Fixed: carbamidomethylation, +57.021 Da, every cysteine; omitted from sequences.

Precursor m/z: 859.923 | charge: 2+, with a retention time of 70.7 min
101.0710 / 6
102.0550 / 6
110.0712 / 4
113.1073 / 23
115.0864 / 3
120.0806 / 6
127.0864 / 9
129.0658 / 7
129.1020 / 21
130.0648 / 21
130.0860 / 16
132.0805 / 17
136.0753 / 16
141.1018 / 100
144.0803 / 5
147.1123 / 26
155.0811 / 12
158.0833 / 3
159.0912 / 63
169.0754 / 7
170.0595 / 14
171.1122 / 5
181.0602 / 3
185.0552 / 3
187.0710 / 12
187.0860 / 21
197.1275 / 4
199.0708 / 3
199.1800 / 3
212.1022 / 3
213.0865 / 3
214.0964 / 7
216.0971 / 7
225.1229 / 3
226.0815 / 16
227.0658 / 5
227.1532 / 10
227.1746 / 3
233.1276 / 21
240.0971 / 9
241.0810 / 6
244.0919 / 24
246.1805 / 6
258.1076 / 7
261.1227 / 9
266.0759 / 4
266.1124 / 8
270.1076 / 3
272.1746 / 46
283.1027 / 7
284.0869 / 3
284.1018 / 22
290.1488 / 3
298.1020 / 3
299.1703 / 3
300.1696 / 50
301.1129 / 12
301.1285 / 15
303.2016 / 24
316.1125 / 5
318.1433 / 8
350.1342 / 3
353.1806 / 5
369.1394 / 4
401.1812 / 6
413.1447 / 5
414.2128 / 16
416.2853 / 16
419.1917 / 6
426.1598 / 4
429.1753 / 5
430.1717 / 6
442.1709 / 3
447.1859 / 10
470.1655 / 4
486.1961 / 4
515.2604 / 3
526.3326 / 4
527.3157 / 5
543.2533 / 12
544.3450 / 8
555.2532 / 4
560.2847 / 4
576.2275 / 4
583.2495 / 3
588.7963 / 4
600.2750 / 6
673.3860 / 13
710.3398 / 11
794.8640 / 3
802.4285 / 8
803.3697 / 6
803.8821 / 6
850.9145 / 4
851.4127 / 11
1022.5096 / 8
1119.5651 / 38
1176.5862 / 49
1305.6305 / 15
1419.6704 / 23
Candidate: IWNEGPYGEEQLGVK (prob. 0.99)
Modifications: none
Molecular formula: C78H115N19O25
Calculated mass: 1717.8312 Da
Intensity explained: 65%
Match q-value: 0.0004
Precursor neutral mass: 1717.831 Da
Order taken from the database: I1-W2, Y7-G8
Fragment assignments:
ion	m/z
immonium W	159.0912
b2	300.1696
y11	1176.5862
a2	272.1746
y10	1119.5651
y1	147.1123
y3	303.2016
int. NE	244.0919
y13	1419.6704
int. PY-CO	233.1276
y1-H2O	129.1020
b3	414.2128
immonium Y	136.0753
y4	416.2853
y1-NH3	130.0860
int. NE-H2O	226.0815
int. WN	301.1285
y12	1305.6305
y6	673.3860
int. EG	187.0710
int. NEG	301.1129
int. GP	155.0811
b4	543.2533
y13++	710.3398
p-NH3++	851.4127
int. EGPY	447.1859
int. EQ-H2O	240.0971
int. PY	261.1227
int. GP-CO	127.0864
int. GPY	318.1433
y5	544.3450
y9	1022.5096
y7	802.4285
int. EQ	258.1076
int. NEG-H2O	283.1027
int. NE-CO	216.0971
int. WNE	430.1717
y2	246.1805
immonium E	102.0550
b5	600.2750
immonium Q	101.0710
int. GEE	316.1125
y5-NH3	527.3157
int. LG	171.1122
p-H2O++	850.9145
y11++	588.7963
y10++	560.2847
int. PYGEE	576.2275
b5-NH3	583.2495
y14-NH3++	794.8640
int. GEE-H2O	298.1020
int. YGE	350.1342
int. QLG	299.1703
a4	515.2604

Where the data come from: The sample analysed here came from Brugia malayi. Sample conditions: material: microfilariae; time: microfilariae; treatment: PNGase F deglycosylation in 18O water; extract: total tryptic peptides (no enrichment). Enzyme used for proteolysis: trypsin. Setup: Q Exactive, HCD.